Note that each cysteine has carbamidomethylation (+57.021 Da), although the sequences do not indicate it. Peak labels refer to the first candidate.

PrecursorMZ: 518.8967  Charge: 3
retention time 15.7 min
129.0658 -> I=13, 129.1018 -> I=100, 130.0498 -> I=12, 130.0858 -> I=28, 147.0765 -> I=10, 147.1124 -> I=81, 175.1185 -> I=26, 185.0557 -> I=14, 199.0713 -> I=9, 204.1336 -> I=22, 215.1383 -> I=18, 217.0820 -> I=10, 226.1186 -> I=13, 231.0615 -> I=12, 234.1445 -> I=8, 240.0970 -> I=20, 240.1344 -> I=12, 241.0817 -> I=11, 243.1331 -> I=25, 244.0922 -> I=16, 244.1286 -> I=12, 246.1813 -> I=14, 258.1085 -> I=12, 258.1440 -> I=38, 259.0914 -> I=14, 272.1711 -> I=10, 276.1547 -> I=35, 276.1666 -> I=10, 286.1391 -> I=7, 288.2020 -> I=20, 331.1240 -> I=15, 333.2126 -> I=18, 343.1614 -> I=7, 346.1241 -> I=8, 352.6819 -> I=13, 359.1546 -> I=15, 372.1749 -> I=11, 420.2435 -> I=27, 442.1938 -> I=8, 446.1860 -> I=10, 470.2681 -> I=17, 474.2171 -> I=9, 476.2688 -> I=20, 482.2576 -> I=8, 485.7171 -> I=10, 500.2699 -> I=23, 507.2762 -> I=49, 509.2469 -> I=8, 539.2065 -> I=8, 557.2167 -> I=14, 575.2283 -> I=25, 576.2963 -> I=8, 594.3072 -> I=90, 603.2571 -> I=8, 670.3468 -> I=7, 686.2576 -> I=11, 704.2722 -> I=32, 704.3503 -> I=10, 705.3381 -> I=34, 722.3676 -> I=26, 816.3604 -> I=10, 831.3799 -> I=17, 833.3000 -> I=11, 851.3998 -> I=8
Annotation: {"129.1018": "y1-18", "130.0858": "y1-17", "147.1124": "y1", "199.0713": "SE-18 internal", "217.0820": "SE internal", "231.0615": "b2", "240.0970": "EQ-18 internal", "241.0817": "EE-18 internal", "244.1286": "DK internal", "246.1813": "y2", "258.1085": "EQ internal", "259.0914": "EE internal", "333.2126": "y3", "346.1241": "SEE internal", "352.6819": "y7-18(2+)", "359.1546": "b3", "420.2435": "y4", "446.1860": "b4", "474.2171": "KSEE internal", "507.2762": "y5", "557.2167": "b5-18", "575.2283": "b5", "576.2963": "y6-18", "594.3072": "y6", "686.2576": "b6-18", "704.2722": "b6", "704.3503": "y7-18", "705.3381": "y7-17", "722.3676": "y7", "851.3998": "y8"}
Plausible peptides: {"N[+0.9840]DKSEEEQSSSSVK": "99%"}
Modifications: deamidation on N1
Elemental formula: C60H99N17O31
Precursor mass error: -0.7 ppm
Backbone bonds with an ion: 12 of 13
Taxon: Homo sapiens
Neutral mass: 1553.668 Da
Order not fixed by the main ion series: N1-D2

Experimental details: Sample species: Homo sapiens. Recorded for this sample: clinical group: histologically normal; time: adult; material: CD8+ T cells; extract: basic reversed-phase peptide fractionation; method: basic reversed-phase fractionation, LTQ Orbitrap Elite; fraction: 10. The sample was digested using trypsin. The fragmentation method was HCD.